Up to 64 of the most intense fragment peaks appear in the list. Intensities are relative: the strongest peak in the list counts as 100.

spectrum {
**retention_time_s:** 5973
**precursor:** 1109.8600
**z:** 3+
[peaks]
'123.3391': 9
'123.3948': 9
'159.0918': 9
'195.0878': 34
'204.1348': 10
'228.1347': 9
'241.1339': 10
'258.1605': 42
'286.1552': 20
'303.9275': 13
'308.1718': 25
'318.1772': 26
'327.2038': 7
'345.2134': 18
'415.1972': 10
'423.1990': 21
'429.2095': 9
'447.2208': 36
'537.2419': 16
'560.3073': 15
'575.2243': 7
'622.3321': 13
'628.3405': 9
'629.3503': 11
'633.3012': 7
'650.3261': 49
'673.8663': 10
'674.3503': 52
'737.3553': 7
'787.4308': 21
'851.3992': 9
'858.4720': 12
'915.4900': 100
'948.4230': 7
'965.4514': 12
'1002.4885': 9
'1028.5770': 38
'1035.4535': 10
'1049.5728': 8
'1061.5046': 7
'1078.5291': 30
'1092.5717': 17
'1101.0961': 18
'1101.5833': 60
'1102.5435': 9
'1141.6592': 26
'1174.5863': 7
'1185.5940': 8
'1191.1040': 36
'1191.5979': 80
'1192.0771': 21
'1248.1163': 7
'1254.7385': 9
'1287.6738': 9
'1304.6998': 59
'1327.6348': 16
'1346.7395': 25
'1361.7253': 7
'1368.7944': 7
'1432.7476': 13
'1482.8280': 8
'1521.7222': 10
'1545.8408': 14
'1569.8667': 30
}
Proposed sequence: WVEC(cam)VC(cam)LPGWHGPSC(cam)GVPTVVQYSNLPTK
Conf.: strong, 90%
Elemental formula: C149H223N39O42S3
Theoretical neutral mass: 3326.5675 Da
Bonds covered: 8 of 28
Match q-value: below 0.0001
Species: Mus musculus
Observed mass: 3326.558 Da
Peak assignments: 345.2134: y3, 1049.5728: y9, 1346.7395: y12, 673.8663: y12++, 1191.1040: y22++, 1327.6348: y24++, 1521.7222: y27++, 286.1552: b2, 415.1972: b3, 575.2243: b4, 327.2038: y3-H2O, 258.1605: a2, 159.0918: imm. W, 1191.5979: y22++ M+1
Likely co-fragmented peptide: GHLDNISNNLLIGAINIENGK [z=2] - 195.0878: b2, 204.1348: y2, 308.1718: b3, 318.1772: y3, 423.1990: b4, 447.2208: y4, 537.2419: b5, 560.3073: y5, 650.3261: b6, 674.3503: y6, 737.3553: b7, 787.4308: y7, 851.3992: b8, 858.4720: y8, 915.4900: y9, 1028.5770: y10, 1078.5291: b10, 1141.6592: y11, 1254.7385: y12, 1304.6998: b12, 1361.7253: b13, 1368.7944: y13, 1432.7476: b14, 1482.8280: y14, 1545.8408: b15, 1569.8667: y15

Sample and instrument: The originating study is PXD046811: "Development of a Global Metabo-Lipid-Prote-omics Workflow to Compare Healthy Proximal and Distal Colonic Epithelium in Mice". Sample species: Mus musculus. Recorded for this sample: genotype: wild type; health: healthy. Protein digestion was performed with trypsin. Instrument used: Q Exactive HF-X. Fragmentation used: HCD.